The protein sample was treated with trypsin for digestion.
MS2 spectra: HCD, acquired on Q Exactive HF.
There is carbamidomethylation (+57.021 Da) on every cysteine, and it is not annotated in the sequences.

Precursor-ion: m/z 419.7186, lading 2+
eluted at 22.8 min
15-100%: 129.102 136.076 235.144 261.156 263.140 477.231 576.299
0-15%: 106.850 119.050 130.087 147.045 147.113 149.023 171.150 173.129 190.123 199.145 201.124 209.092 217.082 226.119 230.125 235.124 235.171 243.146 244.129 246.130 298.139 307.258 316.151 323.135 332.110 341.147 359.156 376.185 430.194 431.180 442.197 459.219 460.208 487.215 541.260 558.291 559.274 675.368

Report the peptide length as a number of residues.
Residue count: 7.

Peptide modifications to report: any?
No modification to report.

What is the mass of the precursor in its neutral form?
Applying (m/z − 1.00728) × 2 yields 837.423 Da.

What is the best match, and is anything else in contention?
{"YVVTDNK": "confident, 99%"}

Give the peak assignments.
imm(Y) 136.08
a2+ 235.14
y5+ 576.30
y2+ 261.16
y4+ 477.23
b2+ 263.14
y1-H2O+ 129.10
y3+ 376.19
y6+ 675.37
y2-NH3+ 244.13
y5-H2O+ 558.29
y1+ 147.11
internal-VT 201.12
y3-NH3+ 359.16
y4-NH3+ 460.21
internal-TD 217.08
internal-VV-CO 171.15
y5-NH3+ 559.27
internal-VTD 316.15
internal-VT-CO 173.13
internal-VV 199.15
y4-H2O+ 459.22
y2-H2O+ 243.15
internal-VTD-H2O 298.14
internal-VTDN 430.19
y1-NH3+ 130.09

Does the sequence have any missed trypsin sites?
Count: 0.

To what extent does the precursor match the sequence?
A theoretical m/z of 419.7189 puts the error at -0.7 ppm.

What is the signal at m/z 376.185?
It is y3+ at m/z 376.185: the last 3 residues (DNK), charge 1+.